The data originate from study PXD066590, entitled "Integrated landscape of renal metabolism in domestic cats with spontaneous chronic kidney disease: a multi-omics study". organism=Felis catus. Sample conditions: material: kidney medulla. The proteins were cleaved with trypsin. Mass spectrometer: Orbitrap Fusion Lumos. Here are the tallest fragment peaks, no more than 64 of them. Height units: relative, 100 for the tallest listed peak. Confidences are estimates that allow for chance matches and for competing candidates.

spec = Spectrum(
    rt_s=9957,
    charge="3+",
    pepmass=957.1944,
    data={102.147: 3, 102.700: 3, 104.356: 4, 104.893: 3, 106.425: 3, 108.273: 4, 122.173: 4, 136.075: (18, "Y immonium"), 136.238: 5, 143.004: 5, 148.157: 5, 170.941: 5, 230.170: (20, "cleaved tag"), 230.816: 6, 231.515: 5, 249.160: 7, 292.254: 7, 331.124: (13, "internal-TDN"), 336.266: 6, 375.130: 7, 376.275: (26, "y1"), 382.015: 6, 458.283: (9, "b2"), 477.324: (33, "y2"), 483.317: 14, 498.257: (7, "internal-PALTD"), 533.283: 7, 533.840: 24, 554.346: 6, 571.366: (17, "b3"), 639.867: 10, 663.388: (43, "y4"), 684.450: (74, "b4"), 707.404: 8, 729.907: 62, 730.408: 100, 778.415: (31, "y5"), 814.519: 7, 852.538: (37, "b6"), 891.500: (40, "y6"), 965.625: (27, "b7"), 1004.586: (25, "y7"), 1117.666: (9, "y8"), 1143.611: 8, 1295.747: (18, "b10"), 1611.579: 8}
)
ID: [+229.1629]-VELLPALTDNYMYLIIDGETK[+229.1629]
Match confidence: high
Modified residues: a TMT 6/10/11-plex tag on the N-terminus and a TMT 6/10/11-plex tag on K21; Formula: C126[13C]8H215N25[15N]2O39S; Monoisotopic mass: 2868.5600 Da; Precursor error: +0.5 ppm; Share of listed intensity explained: 57%; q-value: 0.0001; Precursor neutral mass: 2868.561 Da; Residues whose order the peaks leave open: V1-E2, P5-A6, T8-N10, Y11-Y13, G18-E19